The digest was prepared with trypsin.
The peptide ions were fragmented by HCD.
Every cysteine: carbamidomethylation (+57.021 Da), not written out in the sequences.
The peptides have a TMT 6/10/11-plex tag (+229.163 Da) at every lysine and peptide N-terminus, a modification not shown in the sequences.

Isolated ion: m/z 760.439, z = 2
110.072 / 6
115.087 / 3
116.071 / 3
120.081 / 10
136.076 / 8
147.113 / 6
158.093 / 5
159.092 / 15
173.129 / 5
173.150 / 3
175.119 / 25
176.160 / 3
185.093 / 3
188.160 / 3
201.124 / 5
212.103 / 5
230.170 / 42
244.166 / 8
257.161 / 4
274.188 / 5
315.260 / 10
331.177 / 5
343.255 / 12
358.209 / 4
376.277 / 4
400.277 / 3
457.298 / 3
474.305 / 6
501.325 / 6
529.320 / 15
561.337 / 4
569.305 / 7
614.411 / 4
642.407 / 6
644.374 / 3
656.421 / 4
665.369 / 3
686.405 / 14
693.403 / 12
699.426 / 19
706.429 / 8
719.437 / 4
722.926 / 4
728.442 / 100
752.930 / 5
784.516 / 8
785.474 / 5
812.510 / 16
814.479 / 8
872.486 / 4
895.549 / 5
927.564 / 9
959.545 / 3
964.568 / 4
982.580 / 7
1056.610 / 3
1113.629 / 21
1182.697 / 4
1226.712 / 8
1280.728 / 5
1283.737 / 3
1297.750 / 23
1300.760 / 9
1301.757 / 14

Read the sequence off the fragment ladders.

Charge 2+ and m/z 760.439 put the neutral mass of the precursor at 1518.863 Da.

y series, C-terminal end first, starting from the mass of water plus a proton (19.018):
y1 175.119: +156.101 = R
y2 274.188: +99.069 = V
y4 474.305: +200.117 = tentatively L/I + S, or T + V, order unknown
y5 561.337: +87.032 = S
Subtract the last y ion from the whole peptide (MH+): 958.53 = a stretch that the mass alone does not identify

b series read N-terminus first; origin at a proton (1.007):
b1 343.255: +342.248 = L/I with the terminal +229.16
b2 400.277: +57.022 = G
b3 529.320: +129.043 = E
b4 642.407: +113.087 = L/I
b5 699.426: +57.019 = G
b6 812.510: +113.084 = L/I
b7 959.545: +147.035 = M(+15.99)

These singly charged ions give only part of the sequence: LGELGLM[Oxidation]S<gap 200.117>VR. L is written for L/I.

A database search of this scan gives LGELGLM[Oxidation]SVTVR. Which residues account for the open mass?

200.117 = VT (calculated 200.116)
Its calculated mass is 1518.864 Da, and the precursor gives 1518.863.

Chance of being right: 99%
Peak annotations: 175.119 is y1 | 274.188 is y2 | 474.305 is y4 | 561.337 is y5 | 343.255 is b1 | 400.277 is b2 | 529.320 is b3 | 642.407 is b4 | 699.426 is b5 | 812.510 is b6 | 959.545 is b7 | 158.093 is y1-NH3 | 257.161 is y2-NH3 | 358.209 is y3-NH3 | 644.374 is y6-CH4SO | 814.479 is y8-CH4SO | 927.564 is y9-CH4SO | 1056.610 is y10-CH4SO | 1113.629 is y11-CH4SO | 895.549 is b7-CH4SO | 982.580 is b8-CH4SO | 1182.697 is b10-CH4SO | 315.260 is a1 | 501.325 is a3 | 614.411 is a4 | 784.516 is a6 | 728.442 is p-CH4SO(2+) | 230.170 is whole tag